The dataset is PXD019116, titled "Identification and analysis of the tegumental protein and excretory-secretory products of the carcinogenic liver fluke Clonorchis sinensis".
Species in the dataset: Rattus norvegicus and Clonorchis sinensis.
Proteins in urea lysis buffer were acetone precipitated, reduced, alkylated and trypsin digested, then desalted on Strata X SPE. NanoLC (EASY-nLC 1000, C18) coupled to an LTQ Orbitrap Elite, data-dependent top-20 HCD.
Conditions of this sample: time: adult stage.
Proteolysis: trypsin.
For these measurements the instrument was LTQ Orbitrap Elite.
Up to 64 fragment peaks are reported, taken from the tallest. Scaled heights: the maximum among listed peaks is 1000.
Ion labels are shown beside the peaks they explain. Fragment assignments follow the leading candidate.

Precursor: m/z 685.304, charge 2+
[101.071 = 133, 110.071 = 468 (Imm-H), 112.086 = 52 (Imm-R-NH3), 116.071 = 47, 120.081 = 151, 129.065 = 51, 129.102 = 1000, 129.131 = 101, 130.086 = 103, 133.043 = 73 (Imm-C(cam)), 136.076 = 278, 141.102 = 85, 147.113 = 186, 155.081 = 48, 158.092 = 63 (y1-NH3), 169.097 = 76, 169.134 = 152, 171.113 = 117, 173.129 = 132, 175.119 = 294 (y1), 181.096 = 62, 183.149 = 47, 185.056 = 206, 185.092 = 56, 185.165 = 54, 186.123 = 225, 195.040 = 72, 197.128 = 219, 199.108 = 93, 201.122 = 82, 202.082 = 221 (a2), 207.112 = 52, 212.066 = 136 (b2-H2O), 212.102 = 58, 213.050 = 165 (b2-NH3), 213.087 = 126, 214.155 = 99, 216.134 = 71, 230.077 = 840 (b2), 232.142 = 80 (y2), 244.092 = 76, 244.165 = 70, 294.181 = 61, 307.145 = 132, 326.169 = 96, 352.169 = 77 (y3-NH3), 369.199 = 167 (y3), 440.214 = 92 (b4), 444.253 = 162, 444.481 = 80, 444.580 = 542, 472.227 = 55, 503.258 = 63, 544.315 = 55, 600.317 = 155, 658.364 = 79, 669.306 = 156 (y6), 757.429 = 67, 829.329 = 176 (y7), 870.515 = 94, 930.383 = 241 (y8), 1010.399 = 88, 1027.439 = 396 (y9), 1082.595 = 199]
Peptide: DNLPTC(cam)GNEHGR, 99%
Elemental formula: C53H84N20O21S
Share of listed intensity explained: 37%
Cleavages seen: 8 of 11
Cleavage: one end was not made by the enzyme